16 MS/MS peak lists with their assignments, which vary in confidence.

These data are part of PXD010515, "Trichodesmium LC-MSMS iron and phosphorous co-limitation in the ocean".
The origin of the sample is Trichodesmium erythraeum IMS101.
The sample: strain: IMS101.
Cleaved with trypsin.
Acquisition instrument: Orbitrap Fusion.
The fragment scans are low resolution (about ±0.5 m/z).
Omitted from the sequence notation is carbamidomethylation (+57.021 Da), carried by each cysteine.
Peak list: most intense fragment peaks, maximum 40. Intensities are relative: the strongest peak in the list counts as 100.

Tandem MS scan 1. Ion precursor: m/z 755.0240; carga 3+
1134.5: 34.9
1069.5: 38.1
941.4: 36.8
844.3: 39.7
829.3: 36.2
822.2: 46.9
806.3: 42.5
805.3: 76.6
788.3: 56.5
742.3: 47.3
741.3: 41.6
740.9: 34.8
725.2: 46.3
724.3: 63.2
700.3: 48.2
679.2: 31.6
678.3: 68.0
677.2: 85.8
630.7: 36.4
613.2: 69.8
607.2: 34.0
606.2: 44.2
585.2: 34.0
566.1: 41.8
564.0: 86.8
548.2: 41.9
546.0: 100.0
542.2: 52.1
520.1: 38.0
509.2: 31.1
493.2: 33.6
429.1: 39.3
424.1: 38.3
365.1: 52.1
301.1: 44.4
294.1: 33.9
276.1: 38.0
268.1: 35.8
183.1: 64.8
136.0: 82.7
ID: none found

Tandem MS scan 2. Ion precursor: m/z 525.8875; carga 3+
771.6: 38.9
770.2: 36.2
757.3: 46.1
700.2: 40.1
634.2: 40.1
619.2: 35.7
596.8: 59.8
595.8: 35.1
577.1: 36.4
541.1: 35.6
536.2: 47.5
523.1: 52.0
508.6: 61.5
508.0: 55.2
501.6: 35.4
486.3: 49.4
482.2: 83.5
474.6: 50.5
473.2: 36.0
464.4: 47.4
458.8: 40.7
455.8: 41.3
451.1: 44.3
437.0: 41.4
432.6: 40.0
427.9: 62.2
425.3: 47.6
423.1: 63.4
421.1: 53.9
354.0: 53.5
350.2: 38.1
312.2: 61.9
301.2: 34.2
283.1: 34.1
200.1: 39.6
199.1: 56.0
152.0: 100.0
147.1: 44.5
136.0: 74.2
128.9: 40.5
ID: not identified

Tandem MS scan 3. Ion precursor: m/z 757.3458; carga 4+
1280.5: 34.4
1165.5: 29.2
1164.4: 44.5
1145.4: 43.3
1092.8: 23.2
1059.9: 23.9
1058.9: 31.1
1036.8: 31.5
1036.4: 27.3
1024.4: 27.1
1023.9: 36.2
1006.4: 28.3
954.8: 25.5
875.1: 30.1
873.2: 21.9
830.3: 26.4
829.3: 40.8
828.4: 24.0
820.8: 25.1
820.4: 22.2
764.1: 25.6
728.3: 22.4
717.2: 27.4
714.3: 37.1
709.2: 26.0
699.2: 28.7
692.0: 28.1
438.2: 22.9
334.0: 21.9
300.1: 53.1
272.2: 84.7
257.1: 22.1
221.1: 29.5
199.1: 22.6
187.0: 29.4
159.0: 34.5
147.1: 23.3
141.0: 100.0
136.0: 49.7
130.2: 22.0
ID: no reliable match

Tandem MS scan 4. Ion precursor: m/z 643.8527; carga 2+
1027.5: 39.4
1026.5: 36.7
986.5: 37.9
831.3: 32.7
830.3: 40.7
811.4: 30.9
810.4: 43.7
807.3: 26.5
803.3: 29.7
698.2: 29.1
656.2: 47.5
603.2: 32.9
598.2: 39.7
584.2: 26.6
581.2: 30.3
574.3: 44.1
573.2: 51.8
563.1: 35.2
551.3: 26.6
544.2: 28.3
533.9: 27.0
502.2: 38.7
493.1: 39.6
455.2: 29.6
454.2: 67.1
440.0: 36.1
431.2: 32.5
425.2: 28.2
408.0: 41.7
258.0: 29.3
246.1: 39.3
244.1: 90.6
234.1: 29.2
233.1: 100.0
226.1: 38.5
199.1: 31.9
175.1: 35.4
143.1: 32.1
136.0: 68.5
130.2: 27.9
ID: LFTDINEPLPK
Estimated confidence: moderate
Labelled peaks: 244.1 (y(2)); 454.2 (y(4)); 810.4 (y(7)); 1026.5 (y(9)); 130.2 (y(1)-NH3); 226.1 (y(2)-H2O); 233.1 (a(2))

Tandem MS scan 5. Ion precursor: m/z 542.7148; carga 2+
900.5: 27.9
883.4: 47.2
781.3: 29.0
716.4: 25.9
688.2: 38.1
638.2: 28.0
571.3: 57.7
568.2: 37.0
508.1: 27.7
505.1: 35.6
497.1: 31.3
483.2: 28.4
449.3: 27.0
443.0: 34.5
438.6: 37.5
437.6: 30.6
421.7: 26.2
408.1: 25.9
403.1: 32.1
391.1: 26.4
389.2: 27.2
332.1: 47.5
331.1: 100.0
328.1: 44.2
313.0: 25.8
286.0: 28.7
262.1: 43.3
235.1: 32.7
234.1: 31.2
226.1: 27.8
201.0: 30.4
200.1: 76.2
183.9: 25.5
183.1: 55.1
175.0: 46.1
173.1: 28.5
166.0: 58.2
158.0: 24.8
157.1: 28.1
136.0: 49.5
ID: NFNEPDDSF
Estimated confidence: moderate
Labelled peaks: 166.0 (y(1)); 483.2 (y(4)); 262.1 (b(2)); 505.1 (b(4)); 234.1 (a(2))

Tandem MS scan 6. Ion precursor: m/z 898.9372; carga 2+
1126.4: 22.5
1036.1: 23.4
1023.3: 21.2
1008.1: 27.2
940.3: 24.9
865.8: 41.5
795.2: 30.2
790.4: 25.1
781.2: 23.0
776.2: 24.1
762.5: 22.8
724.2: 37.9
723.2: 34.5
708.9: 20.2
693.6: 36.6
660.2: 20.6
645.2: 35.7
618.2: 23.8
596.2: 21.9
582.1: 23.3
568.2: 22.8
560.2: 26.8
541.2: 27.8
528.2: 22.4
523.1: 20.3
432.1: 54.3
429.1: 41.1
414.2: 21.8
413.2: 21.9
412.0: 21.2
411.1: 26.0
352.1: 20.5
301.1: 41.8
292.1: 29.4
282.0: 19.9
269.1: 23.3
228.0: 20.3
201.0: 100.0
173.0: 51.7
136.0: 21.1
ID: AELGSTLWYMHYQVV
Estimated confidence: moderate
Labelled peaks: 645.2 (y(5)); 776.2 (y(6)); 201.0 (b(2)); 541.2 (b(6)-H2O); 173.0 (a(2)); 136.0 (immonium Y)

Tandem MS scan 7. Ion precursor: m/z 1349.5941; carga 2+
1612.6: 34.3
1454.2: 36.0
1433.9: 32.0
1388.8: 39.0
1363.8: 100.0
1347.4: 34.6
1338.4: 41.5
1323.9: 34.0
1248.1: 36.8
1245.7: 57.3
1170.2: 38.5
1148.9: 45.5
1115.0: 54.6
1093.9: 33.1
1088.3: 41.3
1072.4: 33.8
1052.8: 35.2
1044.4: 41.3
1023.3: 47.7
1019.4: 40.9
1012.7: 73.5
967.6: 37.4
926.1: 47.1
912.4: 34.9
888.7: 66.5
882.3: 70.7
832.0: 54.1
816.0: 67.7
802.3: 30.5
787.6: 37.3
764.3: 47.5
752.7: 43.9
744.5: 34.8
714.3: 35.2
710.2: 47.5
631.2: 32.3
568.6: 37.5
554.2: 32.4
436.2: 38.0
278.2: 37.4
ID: unknown

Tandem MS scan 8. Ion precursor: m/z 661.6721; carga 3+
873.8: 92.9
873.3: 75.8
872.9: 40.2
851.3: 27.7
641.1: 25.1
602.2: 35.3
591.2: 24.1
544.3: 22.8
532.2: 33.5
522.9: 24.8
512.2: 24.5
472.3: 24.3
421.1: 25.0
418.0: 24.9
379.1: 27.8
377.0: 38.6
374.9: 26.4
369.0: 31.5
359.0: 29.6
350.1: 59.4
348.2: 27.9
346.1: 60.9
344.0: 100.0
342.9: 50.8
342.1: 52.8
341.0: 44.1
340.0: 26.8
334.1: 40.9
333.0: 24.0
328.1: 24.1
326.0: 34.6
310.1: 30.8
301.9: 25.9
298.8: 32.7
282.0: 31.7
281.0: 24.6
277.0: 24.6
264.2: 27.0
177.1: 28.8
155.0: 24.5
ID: unidentified

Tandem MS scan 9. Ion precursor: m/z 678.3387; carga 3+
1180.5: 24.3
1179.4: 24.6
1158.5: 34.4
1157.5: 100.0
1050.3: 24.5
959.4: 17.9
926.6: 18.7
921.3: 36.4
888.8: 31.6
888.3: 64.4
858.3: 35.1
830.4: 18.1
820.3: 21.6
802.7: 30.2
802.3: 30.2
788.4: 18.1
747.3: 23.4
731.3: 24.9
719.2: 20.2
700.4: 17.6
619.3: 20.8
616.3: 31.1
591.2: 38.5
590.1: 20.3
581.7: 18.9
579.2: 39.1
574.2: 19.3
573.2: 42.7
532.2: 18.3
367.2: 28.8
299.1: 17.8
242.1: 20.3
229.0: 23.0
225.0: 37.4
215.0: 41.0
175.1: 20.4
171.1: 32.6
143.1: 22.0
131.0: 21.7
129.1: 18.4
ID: ELGIQAEIEETTSNKQDK
Estimated confidence: strong
Modifications: none
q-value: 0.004
Source protein: ATPase AAA-2 (Tery_3380, Q10Z43)
Location: 446-463
Stretches of unproven order: E1-Q5, A6-I8, S13-K18
Labelled peaks: 719.2 (y(6)); 820.3 (y(7)); 921.3 (y(8)); 1050.3 (y(9)); 1179.4 (y(10)); 590.1 (y(10)++); 747.3 (y(13)++); 129.1 (y(1)-H2O); 225.0 (b(2)-H2O); 215.0 (a(2)); 581.7 (y(10)-NH3++ or y(10)-H2O++)

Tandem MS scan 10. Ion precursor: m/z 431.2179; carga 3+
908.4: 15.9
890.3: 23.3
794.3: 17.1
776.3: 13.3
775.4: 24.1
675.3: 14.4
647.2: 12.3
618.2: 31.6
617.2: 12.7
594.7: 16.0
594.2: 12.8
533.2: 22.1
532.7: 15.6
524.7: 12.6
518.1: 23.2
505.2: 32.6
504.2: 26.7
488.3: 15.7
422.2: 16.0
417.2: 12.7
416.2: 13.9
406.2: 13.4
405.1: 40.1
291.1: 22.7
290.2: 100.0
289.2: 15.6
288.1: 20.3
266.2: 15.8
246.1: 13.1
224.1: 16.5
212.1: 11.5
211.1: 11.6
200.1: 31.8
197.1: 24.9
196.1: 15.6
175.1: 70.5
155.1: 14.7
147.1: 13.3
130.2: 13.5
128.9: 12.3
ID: NLNRFEIDDR
Estimated confidence: very strong
Modifications: none
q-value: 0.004
Source protein: Hemolysin-type calcium-binding region (Tery_2055, Q113M8)
Location: 89-98
Stretches of unproven order: N1-L2, N3-R4
Labelled peaks: 175.1 (y(1)); 290.2 (y(2)); 405.1 (y(3)); 518.1 (y(4)); 647.2 (y(5)); 794.3 (y(6)); 533.2 (y(8)++); 211.1 (b(2)-NH3); 200.1 (a(2)); 406.2 (y(3) isotope)

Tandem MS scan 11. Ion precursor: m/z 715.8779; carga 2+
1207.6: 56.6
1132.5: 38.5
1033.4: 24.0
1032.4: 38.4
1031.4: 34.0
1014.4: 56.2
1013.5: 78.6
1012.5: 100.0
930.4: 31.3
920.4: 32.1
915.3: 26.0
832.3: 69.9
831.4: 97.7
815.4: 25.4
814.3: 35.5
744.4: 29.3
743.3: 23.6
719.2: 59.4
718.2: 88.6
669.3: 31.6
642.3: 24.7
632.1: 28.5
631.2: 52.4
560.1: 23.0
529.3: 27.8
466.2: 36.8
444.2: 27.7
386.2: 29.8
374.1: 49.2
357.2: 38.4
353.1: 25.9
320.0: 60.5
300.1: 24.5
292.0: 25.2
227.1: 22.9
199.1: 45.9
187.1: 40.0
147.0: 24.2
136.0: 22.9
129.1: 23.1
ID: TTPGSTAISGGEKPK
Estimated confidence: weak
Labelled peaks: 147.0 (y(1)); 300.1 (b(3)); 357.2 (b(4)); 444.2 (b(5)); 930.4 (b(11)); 129.1 (y(1)-H2O); 227.1 (y(2)-NH3)

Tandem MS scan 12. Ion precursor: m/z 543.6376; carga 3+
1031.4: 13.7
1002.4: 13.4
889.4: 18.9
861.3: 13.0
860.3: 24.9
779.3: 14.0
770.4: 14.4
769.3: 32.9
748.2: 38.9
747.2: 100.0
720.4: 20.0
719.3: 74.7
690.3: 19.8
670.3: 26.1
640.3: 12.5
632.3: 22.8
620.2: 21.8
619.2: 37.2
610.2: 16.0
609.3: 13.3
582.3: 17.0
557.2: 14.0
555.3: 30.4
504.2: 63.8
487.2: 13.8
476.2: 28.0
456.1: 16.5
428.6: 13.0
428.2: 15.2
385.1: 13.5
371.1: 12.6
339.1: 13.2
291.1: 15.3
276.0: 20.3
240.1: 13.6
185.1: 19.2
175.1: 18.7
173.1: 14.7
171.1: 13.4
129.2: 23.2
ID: TLKVDLVIGADGANSR
Estimated confidence: very strong
Modifications: none
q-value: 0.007
Source protein: Geranylgeranyl reductase (Tery_1823, Q114J4)
Location: 147-162
Stretches of unproven order: T1-D5, G12-S15
Labelled peaks: 175.1 (y(1)); 504.2 (y(5)); 619.2 (y(6)); 690.3 (y(7)); 747.2 (y(8)); 860.3 (y(9)); 557.2 (b(5)); 670.3 (b(6)); 769.3 (b(7)); 385.1 (b(7)++); 487.2 (y(5)-NH3); 719.3 (b(15)-H2O++ or b(15)-NH3++); 748.2 (y(8) isotope); 770.4 (b(7) isotope); 861.3 (y(9) isotope)

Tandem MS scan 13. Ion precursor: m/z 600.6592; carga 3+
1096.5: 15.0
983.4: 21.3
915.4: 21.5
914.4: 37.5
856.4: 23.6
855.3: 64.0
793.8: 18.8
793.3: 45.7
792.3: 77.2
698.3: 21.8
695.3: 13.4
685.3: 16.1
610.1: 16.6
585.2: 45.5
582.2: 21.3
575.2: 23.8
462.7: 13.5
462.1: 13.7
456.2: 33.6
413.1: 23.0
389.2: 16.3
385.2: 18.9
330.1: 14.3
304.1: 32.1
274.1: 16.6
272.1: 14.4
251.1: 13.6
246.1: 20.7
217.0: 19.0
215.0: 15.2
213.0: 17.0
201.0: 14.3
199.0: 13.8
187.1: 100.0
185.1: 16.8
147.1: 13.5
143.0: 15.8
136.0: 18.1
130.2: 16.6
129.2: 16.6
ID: no reliable match

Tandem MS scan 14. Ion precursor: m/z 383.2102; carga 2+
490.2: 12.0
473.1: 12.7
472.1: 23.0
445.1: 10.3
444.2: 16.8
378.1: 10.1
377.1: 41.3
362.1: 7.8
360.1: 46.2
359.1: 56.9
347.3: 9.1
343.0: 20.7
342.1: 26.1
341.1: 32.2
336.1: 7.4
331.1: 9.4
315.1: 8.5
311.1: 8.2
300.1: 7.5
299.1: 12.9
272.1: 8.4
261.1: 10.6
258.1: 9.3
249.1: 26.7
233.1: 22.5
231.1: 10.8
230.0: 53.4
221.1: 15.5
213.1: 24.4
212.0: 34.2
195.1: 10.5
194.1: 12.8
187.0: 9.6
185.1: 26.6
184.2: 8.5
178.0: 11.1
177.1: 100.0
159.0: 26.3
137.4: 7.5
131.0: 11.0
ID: QTFLVSA
Estimated confidence: moderate
Labelled peaks: 177.1 (y(2)); 230.0 (b(2)); 377.1 (b(3)); 490.2 (b(4)); 159.0 (y(2)-H2O); 258.1 (y(3)-H2O); 212.0 (b(2)-H2O); 359.1 (b(3)-H2O); 472.1 (b(4)-H2O); 378.1 (b(3) isotope)

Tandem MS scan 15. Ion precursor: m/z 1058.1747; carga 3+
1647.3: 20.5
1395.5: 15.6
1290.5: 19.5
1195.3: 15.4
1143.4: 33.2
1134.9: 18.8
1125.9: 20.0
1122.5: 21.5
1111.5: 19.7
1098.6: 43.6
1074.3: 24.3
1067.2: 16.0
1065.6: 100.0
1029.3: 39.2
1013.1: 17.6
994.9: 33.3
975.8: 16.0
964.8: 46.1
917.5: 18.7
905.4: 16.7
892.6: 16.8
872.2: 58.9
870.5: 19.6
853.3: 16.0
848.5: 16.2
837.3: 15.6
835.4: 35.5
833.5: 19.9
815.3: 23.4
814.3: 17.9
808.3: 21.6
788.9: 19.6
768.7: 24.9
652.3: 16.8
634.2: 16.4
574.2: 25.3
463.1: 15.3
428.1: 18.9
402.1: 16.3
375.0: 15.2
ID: unknown

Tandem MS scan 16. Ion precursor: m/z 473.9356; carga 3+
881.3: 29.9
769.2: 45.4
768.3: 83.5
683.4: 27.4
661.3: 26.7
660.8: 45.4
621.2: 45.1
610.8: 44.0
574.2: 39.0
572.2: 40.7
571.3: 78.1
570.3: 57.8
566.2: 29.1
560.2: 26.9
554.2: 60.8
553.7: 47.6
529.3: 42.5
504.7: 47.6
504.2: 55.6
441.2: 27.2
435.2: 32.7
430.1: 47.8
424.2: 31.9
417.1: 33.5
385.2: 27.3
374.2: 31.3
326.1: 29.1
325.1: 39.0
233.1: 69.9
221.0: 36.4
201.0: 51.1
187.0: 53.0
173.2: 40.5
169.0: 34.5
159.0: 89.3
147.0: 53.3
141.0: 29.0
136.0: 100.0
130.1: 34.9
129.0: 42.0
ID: none found